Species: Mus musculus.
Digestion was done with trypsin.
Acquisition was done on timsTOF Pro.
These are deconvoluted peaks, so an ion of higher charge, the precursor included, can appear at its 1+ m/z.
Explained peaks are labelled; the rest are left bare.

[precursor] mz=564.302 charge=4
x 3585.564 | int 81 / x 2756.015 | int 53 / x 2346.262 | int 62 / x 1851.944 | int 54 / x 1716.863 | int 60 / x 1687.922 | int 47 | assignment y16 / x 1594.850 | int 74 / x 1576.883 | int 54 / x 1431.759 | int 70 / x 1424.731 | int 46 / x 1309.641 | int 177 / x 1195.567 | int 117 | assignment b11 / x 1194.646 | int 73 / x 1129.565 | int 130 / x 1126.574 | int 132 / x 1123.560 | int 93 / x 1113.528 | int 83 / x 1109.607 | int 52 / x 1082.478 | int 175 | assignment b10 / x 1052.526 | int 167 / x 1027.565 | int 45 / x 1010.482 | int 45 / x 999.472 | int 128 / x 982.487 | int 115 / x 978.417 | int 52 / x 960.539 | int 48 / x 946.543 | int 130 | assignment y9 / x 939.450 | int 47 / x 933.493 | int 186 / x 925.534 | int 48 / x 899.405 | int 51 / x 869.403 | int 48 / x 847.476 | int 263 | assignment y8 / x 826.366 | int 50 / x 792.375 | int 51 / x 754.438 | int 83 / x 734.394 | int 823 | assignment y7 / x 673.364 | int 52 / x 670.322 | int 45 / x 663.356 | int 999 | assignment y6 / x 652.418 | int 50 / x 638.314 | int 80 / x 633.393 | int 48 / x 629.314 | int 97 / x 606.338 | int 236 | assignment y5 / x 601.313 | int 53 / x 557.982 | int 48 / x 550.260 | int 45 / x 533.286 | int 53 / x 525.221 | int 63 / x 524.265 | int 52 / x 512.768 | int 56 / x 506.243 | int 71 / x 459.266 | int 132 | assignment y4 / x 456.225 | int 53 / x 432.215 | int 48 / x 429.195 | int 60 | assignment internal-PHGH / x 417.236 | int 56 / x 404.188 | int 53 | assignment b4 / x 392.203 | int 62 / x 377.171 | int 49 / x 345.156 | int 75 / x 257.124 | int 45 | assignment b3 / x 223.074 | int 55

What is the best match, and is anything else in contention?
NAAFYSPHGHILVLAGFGNLR, probability 99%

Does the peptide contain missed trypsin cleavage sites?
No missed sites.